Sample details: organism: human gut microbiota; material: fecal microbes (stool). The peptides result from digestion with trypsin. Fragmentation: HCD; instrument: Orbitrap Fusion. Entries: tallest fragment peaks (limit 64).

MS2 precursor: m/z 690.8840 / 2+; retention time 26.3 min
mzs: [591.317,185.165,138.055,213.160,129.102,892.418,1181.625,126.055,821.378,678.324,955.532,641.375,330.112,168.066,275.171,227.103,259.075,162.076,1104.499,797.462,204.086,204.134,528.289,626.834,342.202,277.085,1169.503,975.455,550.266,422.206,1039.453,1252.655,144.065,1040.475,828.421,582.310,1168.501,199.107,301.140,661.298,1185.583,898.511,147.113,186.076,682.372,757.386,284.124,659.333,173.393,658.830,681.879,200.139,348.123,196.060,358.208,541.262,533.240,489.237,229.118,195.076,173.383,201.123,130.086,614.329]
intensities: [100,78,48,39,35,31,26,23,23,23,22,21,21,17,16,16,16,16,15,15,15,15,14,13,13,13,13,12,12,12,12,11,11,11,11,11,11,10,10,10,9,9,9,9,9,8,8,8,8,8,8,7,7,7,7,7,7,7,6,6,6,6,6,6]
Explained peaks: [(528.29, "y(6)"), (641.38, "y(7)"), (797.46, "y(9)"), (898.51, "y(10)"), (955.53, "y(11)"), (681.88, "precursor-H2O(2+)"), (682.37, "precursor-NH3(2+)")]
Shortlist:
* PAKEGTGVIAGGPAR (very likely)
PTMs: none; Precursor mass error: +1.0 ppm; Backbone bonds with an ion: 5 of 14; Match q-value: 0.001; Peptide ends: one end was not made by the enzyme; Residues the ladder does not order: P1-E4, G7-V8, A10-R15